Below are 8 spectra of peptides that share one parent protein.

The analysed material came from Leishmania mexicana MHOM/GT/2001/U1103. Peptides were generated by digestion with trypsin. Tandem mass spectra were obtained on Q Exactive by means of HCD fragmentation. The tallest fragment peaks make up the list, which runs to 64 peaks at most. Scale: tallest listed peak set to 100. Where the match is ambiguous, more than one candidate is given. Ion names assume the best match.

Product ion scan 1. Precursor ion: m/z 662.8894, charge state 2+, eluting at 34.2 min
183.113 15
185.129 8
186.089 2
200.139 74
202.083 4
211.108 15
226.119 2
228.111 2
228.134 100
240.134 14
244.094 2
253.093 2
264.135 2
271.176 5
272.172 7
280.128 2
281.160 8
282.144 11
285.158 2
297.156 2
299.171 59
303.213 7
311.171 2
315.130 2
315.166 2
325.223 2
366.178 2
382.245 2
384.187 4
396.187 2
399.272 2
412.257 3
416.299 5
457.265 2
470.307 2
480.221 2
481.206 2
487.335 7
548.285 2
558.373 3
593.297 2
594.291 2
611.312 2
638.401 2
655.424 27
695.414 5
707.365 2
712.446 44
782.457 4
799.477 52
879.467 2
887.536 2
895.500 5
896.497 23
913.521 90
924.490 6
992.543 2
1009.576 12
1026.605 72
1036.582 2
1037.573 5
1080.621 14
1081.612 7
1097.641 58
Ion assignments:
m/z 303.213: y2
m/z 416.299: y3
m/z 487.335: y4
m/z 558.373: y5
m/z 655.424: y6
m/z 712.446: y7
m/z 799.477: y8
m/z 913.521: y9
m/z 457.265: y9^2+
m/z 1026.605: y10
m/z 1097.641: y11
m/z 228.134: b2
m/z 299.171: b3
m/z 412.257: b4
m/z 399.272: y3-NH3
m/z 470.307: y4-NH3
m/z 638.401: y6-NH3
m/z 695.414: y7-NH3
m/z 782.457: y8-NH3
m/z 896.497: y9-NH3
m/z 1009.576: y10-NH3
m/z 1080.621: y11-NH3
m/z 211.108: b2-NH3
m/z 281.160: b3-H2O
m/z 282.144: b3-NH3
m/z 200.139: a2
m/z 271.176: a3
m/z 185.129: int. LA
m/z 202.083: int. NS
m/z 226.119: int. GPA
m/z 240.134: int. PAA
m/z 297.156: int. GPAA
m/z 315.166: int. LNS
Peptide call: NLALNSGPAALKR
Conf.: 99%

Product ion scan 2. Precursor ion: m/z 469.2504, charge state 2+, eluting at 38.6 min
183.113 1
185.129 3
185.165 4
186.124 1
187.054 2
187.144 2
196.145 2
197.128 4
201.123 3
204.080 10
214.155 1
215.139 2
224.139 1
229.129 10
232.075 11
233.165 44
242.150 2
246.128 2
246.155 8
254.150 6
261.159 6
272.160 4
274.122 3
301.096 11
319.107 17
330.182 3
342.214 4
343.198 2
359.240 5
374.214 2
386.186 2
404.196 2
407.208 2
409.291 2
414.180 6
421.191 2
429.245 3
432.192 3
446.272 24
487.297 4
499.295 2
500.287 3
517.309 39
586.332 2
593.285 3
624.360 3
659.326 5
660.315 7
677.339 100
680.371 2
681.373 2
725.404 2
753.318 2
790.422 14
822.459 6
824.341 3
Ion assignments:
m/z 246.155: y2
m/z 359.240: y3
m/z 446.272: y4
m/z 517.309: y5
m/z 677.339: y6
m/z 790.422: y7
m/z 261.159: b2
m/z 421.191: b3
m/z 229.129: y2-NH3
m/z 342.214: y3-NH3
m/z 429.245: y4-NH3
m/z 499.295: y5-H2O
m/z 500.287: y5-NH3
m/z 659.326: y6-H2O
m/z 660.315: y6-NH3
m/z 233.165: a2
m/z 183.113: int. SL-H2O
m/z 185.129: int. LA
m/z 201.123: int. SL
m/z 204.080: int. C[Carbamidomethyl]A-CO
m/z 232.075: int. C[Carbamidomethyl]A
m/z 246.128: int. LC[Carbamidomethyl]-CO
m/z 254.150: int. ASL-H2O
m/z 272.160: int. ASL
m/z 274.122: int. LC[Carbamidomethyl]
m/z 301.096: int. C[Carbamidomethyl]AS-H2O
m/z 319.107: int. C[Carbamidomethyl]AS
m/z 343.198: int. ASLA
m/z 432.192: int. LC[Carbamidomethyl]AS
Peptide call: FLC[Carbamidomethyl]ASLAR
Conf.: 99%

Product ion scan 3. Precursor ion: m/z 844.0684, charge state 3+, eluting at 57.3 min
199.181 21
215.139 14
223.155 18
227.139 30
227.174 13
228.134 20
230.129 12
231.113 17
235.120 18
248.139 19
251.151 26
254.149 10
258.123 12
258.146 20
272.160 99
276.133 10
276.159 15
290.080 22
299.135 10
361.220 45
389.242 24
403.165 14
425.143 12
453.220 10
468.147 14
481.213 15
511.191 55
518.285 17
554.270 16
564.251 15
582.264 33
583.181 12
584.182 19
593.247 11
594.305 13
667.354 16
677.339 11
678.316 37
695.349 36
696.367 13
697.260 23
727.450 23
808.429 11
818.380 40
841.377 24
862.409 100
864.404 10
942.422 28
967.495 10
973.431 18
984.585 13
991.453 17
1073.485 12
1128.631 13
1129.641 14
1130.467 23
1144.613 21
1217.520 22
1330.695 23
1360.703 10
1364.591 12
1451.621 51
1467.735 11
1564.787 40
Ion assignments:
m/z 276.159: y2
m/z 389.242: y3
m/z 518.285: y4
m/z 678.316: y5
m/z 841.377: y6
m/z 942.422: y7
m/z 1217.520: y10
m/z 1364.591: y11
m/z 1451.621: y12
m/z 272.160: b3
m/z 258.146: y2-H2O
m/z 254.149: b3-H2O
m/z 403.165: int. C[Carbamidomethyl]EL
Peptide call: SALLTGSAQHISFSGMTYC[Carbamidomethyl]ELEK
Conf.: 99%

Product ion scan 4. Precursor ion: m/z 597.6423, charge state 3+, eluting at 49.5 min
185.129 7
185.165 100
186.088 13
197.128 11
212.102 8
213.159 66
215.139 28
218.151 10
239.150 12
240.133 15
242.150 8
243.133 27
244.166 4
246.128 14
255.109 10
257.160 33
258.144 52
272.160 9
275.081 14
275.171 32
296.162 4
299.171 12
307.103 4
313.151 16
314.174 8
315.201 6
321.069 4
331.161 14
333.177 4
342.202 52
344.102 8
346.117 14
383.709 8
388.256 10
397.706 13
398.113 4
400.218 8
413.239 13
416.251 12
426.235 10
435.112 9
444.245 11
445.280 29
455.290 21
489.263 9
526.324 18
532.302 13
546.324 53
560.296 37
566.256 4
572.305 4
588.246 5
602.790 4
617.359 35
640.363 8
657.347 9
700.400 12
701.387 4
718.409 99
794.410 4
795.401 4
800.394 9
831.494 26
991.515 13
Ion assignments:
m/z 275.171: y2
m/z 388.256: y3
m/z 445.280: y4
m/z 546.324: y5
m/z 617.359: y6
m/z 718.409: y7
m/z 831.494: y8
m/z 416.251: y8^2+
m/z 991.515: y9
m/z 213.159: b2
m/z 342.202: b3
m/z 455.290: b4
m/z 526.324: b5
m/z 640.363: b6
m/z 800.394: b7
m/z 257.160: y2-H2O
m/z 258.144: y2-NH3
m/z 700.400: y7-H2O
m/z 701.387: y7-NH3
m/z 185.165: a2
m/z 185.129: int. LA
m/z 186.088: int. AN
m/z 197.128: int. IT-H2O
m/z 215.139: int. IT
m/z 242.150: int. IQ
m/z 243.133: int. IE
m/z 272.160: int. TGI
m/z 275.081: int. NC[Carbamidomethyl]
m/z 299.171: int. LAN
m/z 321.069: int. C[Carbamidomethyl]C[Carbamidomethyl]
m/z 331.161: int. TATG
m/z 346.117: int. ANC[Carbamidomethyl]
m/z 400.218: int. TGIQ
m/z 435.112: int. NC[Carbamidomethyl]C[Carbamidomethyl]
Peptide call: VIELANC[Carbamidomethyl]C[Carbamidomethyl]ITATGIQK
Conf.: 99%

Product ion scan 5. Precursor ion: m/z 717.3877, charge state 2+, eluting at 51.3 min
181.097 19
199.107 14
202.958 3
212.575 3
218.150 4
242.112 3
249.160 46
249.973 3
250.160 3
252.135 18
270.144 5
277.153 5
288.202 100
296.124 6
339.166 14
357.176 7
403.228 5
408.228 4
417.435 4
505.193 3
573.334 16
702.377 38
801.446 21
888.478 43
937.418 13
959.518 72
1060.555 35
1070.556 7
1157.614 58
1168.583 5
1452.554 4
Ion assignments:
m/z 288.202: y2
m/z 403.228: y3
m/z 573.334: y5
m/z 702.377: y6
m/z 801.446: y7
m/z 888.478: y8
m/z 959.518: y9
m/z 1060.555: y10
m/z 1157.614: y11
m/z 277.153: b2
m/z 249.160: a2
m/z 181.097: int. PT-H2O
m/z 199.107: int. PT
m/z 252.135: int. PTA-H2O
m/z 270.144: int. PTA
m/z 357.176: int. PTAS
Peptide call: YLPTASVEAVDLR
Conf.: 99%

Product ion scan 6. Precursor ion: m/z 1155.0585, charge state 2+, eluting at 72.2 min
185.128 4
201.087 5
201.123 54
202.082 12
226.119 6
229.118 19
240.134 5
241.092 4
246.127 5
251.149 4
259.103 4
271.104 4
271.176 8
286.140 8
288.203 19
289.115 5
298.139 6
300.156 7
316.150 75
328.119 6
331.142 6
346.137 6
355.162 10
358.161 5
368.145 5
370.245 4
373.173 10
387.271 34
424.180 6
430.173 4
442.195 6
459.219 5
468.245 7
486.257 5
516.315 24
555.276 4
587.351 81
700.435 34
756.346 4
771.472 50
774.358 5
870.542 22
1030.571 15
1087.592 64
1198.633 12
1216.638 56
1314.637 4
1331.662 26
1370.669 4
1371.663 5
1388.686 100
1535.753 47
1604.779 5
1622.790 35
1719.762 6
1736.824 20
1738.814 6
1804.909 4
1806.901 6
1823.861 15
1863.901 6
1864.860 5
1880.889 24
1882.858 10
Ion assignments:
m/z 288.203: y2
m/z 387.271: y3
m/z 516.315: y4
m/z 587.351: y5
m/z 700.435: y6
m/z 771.472: y7
m/z 870.542: y8
m/z 1030.571: y9
m/z 1087.592: y10
m/z 1216.638: y11
m/z 1331.662: y12
m/z 1388.686: y13
m/z 1535.753: y14
m/z 1622.790: y15
m/z 1736.824: y16
m/z 1823.861: y17
m/z 1880.889: y18
m/z 201.123: b2
m/z 316.150: b3
m/z 486.257: b5
m/z 774.358: b8
m/z 271.176: y2-NH3
m/z 370.245: y3-NH3
m/z 1198.633: y11-H2O
m/z 1314.637: y12-NH3
m/z 1370.669: y13-H2O
m/z 1371.663: y13-NH3
m/z 1604.779: y15-H2O
m/z 298.139: b3-H2O
m/z 468.245: b5-H2O
m/z 555.276: b6-H2O
m/z 756.346: b8-H2O
m/z 185.128: int. AI
m/z 201.087: int. AE
m/z 202.082: int. SN
m/z 229.118: int. LD
m/z 241.092: int. GSN-H2O
m/z 259.103: int. GSN
m/z 271.104: int. SNS-H2O
m/z 286.140: int. DLG
m/z 289.115: int. SNS
m/z 300.156: int. AEV
m/z 331.142: int. C[Carbamidomethyl]VA
m/z 346.137: int. GSNS
m/z 373.173: int. DLGS
Peptide call: SLDLGSNSFGDEGC[Carbamidomethyl]VAIAEVLR
Conf.: 99%

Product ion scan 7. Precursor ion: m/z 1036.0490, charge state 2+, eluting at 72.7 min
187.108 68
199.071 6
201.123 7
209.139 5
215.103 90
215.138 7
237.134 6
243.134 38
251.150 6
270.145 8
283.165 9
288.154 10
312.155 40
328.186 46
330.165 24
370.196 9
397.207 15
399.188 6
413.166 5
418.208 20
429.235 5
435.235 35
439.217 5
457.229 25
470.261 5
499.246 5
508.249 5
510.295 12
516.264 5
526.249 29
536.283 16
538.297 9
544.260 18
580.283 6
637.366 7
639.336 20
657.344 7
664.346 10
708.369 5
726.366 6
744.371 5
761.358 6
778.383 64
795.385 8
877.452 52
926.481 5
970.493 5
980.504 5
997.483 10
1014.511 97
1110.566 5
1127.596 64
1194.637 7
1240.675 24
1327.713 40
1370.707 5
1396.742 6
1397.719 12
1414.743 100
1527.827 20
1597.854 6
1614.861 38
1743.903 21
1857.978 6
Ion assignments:
m/z 435.235: y3
m/z 536.283: y4
m/z 664.346: y5
m/z 778.383: y6
m/z 877.452: y7
m/z 1014.511: y8
m/z 1127.596: y9
m/z 1240.675: y10
m/z 1327.713: y11
m/z 1414.743: y12
m/z 1527.827: y13
m/z 1614.861: y14
m/z 1743.903: y15
m/z 215.103: b2
m/z 328.186: b3
m/z 457.229: b4
m/z 544.260: b5
m/z 657.344: b6
m/z 744.371: b7
m/z 1194.637: b11
m/z 418.208: y3-NH3
m/z 761.358: y6-NH3
m/z 997.483: y8-NH3
m/z 1110.566: y9-NH3
m/z 1396.742: y12-H2O
m/z 1397.719: y12-NH3
m/z 439.217: b4-H2O
m/z 526.249: b5-H2O
m/z 639.336: b6-H2O
m/z 726.366: b7-H2O
m/z 926.481: b9-H2O
m/z 187.108: a2
m/z 429.235: a4
m/z 516.264: a5
m/z 201.123: int. SI
m/z 209.139: int. HV-CO
m/z 215.138: int. LE-CO
m/z 237.134: int. HV
m/z 243.134: int. LE
m/z 251.150: int. LH
m/z 270.145: int. SIS-H2O
m/z 288.154: int. SIS
m/z 312.155: int. LES-H2O
m/z 330.165: int. LES
Peptide call: DVLESISSLLHVNQTPYR
Conf.: 99%

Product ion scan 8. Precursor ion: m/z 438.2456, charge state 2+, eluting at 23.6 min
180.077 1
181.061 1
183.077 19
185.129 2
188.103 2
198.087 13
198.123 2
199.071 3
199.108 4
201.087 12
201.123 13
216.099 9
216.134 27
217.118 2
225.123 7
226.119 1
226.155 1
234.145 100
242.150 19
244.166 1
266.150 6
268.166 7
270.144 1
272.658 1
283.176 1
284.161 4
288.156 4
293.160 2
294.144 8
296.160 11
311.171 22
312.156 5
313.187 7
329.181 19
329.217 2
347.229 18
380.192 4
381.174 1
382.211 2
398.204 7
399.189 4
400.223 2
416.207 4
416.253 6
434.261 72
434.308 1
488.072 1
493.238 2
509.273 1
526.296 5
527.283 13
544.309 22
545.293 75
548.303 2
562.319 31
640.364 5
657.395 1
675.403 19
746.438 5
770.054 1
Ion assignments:
m/z 234.145: y2
m/z 347.229: y3
m/z 434.261: y4
m/z 562.319: y5
m/z 675.403: y6
m/z 746.438: y7
m/z 201.087: b2
m/z 216.134: y2-H2O
m/z 217.118: y2-NH3
m/z 329.217: y3-H2O
m/z 416.253: y4-H2O
m/z 544.309: y5-H2O
m/z 545.293: y5-NH3
m/z 272.658: y5-H2O^2+
m/z 657.395: y6-H2O
m/z 183.077: b2-H2O
m/z 296.160: b3-H2O
m/z 185.129: int. AL
m/z 188.103: int. QS-CO
m/z 198.087: int. QS-H2O
m/z 201.123: int. SL
m/z 216.099: int. QS
m/z 242.150: int. LQ
m/z 270.144: int. SLS-H2O
m/z 288.156: int. SLS
m/z 311.171: int. LQS-H2O
m/z 313.187: int. ALQ
m/z 329.181: int. LQS
Peptide call: EALQSLSK
Conf.: 99%

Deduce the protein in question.
Paraflagellar rod component (LMXM_36_4230, E9ATK7).

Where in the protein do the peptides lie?
EALQSLSK (8-15), YLPTASVEAVDLR (68-80), SALLTGSAQHISFSGMTYCELEK (135-157), VIELANCCITATGIQK (359-374), NLALNSGPAALKR (757-769), FLCASLAR (800-807), SLDLGSNSFGDEGCVAIAEVLR (946-967), DVLESISSLLHVNQTPYR (1013-1030).

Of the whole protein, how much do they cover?
The sequence coverage is 121 of 1079 residues, equal to 11%.